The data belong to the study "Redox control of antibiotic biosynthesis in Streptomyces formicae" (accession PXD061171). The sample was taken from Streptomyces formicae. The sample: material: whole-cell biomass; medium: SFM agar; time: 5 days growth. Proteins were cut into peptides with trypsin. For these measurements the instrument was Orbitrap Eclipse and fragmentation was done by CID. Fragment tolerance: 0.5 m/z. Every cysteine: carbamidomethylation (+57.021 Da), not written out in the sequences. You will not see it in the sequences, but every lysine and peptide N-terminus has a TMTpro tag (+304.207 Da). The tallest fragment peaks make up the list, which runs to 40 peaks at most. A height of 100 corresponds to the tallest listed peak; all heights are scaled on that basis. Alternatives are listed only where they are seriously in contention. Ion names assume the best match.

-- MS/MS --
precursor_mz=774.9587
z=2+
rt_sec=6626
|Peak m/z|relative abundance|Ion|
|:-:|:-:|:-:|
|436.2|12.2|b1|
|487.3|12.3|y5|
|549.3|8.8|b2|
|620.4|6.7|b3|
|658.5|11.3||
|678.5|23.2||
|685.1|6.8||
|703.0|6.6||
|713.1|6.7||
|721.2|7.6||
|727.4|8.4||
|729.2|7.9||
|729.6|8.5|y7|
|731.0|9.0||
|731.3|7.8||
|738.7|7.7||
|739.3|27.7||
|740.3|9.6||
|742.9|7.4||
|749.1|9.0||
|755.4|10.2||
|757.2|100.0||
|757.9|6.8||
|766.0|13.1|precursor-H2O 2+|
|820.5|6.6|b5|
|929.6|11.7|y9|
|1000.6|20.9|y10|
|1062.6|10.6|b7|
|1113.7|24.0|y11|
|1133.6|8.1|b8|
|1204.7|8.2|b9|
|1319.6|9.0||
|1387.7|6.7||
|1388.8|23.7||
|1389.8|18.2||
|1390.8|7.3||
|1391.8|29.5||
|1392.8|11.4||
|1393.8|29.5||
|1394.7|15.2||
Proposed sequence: MLASILEAAGLR
Confidence: 0.99
Close rivals: none found
Theoretical neutral mass: 1547.9030 Da; Share of listed intensity explained: 26%; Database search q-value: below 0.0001; Protein: UDP-N-acetylmuramoylalanine--D-glutamate ligase (murD, A0A291Q6L4); Position in protein: 136-147; Taxon: Streptomyces formicae; Residues whose order the peaks leave open: S4-I5, L6-E7, G10-R12